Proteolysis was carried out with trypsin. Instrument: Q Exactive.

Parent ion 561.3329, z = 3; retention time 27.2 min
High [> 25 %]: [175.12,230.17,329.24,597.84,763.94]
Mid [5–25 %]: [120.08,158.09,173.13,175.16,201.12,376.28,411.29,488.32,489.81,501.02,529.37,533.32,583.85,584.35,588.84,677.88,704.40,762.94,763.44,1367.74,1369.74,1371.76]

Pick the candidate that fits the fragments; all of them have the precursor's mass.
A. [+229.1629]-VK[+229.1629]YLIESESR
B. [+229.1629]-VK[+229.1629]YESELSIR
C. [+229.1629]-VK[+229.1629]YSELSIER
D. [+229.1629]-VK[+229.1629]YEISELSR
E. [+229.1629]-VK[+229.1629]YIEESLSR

The answer is [+229.1629]-VK[+229.1629]YESELSIR, option B.

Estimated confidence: 99%
Assignments: y1 175.12 | y4 488.32 | y6 704.40 | b1 329.24 | b4^2 489.81 | b5^2 533.32 | b6^2 597.84 | y1-NH3 158.09 | b6-H2O^2 588.84 | cleaved tag 230.17